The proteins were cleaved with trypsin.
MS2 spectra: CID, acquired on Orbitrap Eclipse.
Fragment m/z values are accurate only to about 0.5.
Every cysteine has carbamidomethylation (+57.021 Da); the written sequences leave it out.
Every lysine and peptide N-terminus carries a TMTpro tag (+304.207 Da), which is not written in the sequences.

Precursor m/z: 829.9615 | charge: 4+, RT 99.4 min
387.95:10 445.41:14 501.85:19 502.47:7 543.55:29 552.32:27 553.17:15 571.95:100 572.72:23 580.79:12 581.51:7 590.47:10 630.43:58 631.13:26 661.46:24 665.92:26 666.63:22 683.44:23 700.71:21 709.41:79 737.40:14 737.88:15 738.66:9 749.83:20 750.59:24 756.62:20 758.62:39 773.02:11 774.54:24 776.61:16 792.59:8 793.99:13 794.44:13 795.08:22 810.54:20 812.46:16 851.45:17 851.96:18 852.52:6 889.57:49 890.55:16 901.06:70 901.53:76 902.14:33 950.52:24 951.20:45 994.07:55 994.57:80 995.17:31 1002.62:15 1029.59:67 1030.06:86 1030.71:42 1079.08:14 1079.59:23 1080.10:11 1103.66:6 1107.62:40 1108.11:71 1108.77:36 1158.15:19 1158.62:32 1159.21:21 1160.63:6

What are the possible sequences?
VADALDLTGVASVVDIGGGQGHLVHTLLER [secure, 99%]

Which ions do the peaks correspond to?
| m/z | ion |
|---|---|
| 590.47 | b3 |
| 661.46 | b4 |
| 774.54 | b5 |
| 793.99 | y15^2 |
| 851.96 | y16^2 |
| 889.57 | b6 |
| 890.55 | b6 isotope |
| 901.06 | y17^2 |
| 950.52 | y18^2 |
| 994.07 | y19^2 |
| 1002.62 | b7 |
| 1029.59 | y20^2 |
| 1079.59 | y21^2 |
| 1103.66 | b8 |
| 1107.62 | y22^2 |
| 1158.62 | y23^2 |
| 1160.63 | b9 |

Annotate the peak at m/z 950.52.
Peak m/z 950.52 -> y18^2: the last 18 residues (VVDIGGGQGHLVHTLLER), charge 2+.

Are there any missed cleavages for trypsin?
None present.

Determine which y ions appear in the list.
y15, y16, y17, y18, y19, y20, y21, y22 and y23.

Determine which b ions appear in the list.
b3, b4, b5, b6, b7, b8 and b9.